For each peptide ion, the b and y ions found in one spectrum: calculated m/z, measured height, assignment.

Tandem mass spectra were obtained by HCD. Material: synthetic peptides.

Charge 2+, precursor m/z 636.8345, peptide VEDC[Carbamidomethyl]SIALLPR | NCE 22
272.172  100 = y2,
1044.551  97 = y9,
569.377  89 = y5,
385.256  88 = y3,
229.118  71 = b2,
498.340  40 = y4,
769.493  39 = y7,
682.461  30 = y6,
888.413  28 = b8,
929.524  28 = y8,
1001.497  25 = b9,
344.145  24 = b3,
522.779  17 = y9²⁺,
704.292  17 = b6,
775.329  15 = b7,
504.176  12 = b4,
587.300  12 = y10²⁺,
591.208  11 = b5,
1173.593  7 = y10,
175.119  6 = y1,
465.266  4 = y8²⁺,
1098.550  3 = b10

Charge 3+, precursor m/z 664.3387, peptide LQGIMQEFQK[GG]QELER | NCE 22
875.433  100 = y13²⁺,
242.150  35 = b2,
790.380  26 = y11²⁺,
659.335  12 = b10²⁺,
674.347  9 = y5,
299.171  6 = b3,
724.860  6 = y10²⁺,
939.462  6 = y14²⁺,
546.288  5 = y4,
596.309  5 = y8²⁺,
846.922  5 = y12²⁺,
916.485  5 = y6,
412.255  4 = b4,
660.831  4 = y9²⁺,
175.119  3 = y1,
304.162  3 = y2,
417.246  3 = y3,
458.746  3 = y6²⁺,
1191.612  3 = y8,
522.775  2 = y7²⁺,
800.397  2 = b7,
1044.543  2 = y7,
1320.654  2 = y9,
543.296  1 = b5,
671.354  1 = b6,
723.364  1 = b11²⁺

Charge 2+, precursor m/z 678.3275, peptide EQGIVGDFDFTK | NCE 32
829.373  100 = y7,
928.441  100 = y8,
1098.547  42 = y10,
657.324  32 = y5,
395.229  26 = y3,
315.130  25 = b3,
248.160  18 = y2,
258.108  17 = b2,
510.256  16 = y4,
147.113  9 = y1,
772.351  9 = y6,
1041.525  8 = y9,
428.214  6 = b4,
464.724  1 = y8²⁺,
527.282  1 = b5

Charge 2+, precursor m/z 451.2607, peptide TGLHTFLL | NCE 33
132.102  100 = y1,
657.336  69 = b6,
510.267  44 = b5,
409.219  31 = b4,
770.420  23 = b7,
245.186  20 = y2,
159.076  6 = b2

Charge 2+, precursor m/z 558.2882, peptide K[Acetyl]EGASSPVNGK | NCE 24
816.421  100 = y9,
300.155  63 = b2,
688.362  29 = y7,
428.214  18 = b4,
514.298  17 = y5,
945.464  14 = y10,
357.177  13 = b3,
601.330  13 = y6,
204.134  11 = y2,
798.399  10 = b8,
318.177  9 = y3,
759.400  8 = y8,
147.113  4 = y1,
912.442  3 = b9,
969.464  2 = b10

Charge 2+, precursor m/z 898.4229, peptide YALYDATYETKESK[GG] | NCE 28
235.108  100 = b2,
348.188  93 = y2,
1285.591  85 = y10,
998.479  70 = y7,
1099.527  67 = y8,
1448.658  67 = y11,
1170.564  52 = y9,
835.416  46 = y6,
706.373  44 = y5,
261.156  25 = y1,
605.325  24 = y4,
781.373  23 = y12²⁺,
724.831  16 = y11²⁺,
626.282  15 = b5,
477.230  9 = y3,
1535.690  9 = b13,
1561.738  9 = y12,
511.255  8 = b4,
697.319  8 = b6,
798.367  8 = b7,
816.891  5 = y13²⁺,
585.786  3 = y9²⁺,
643.299  3 = y10²⁺,
961.430  3 = b8,
1090.473  3 = b9,
1319.615  2 = b11,
1632.775  1 = y13

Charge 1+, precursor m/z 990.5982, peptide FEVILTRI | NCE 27
714.487  100 = y6,
859.504  59 = b7,
376.187  51 = b3,
489.271  39 = b4,
277.118  22 = b2,
602.355  15 = b5,
389.251  10 = y3,
502.335  10 = y4,
703.403  8 = b6,
288.203  7 = y2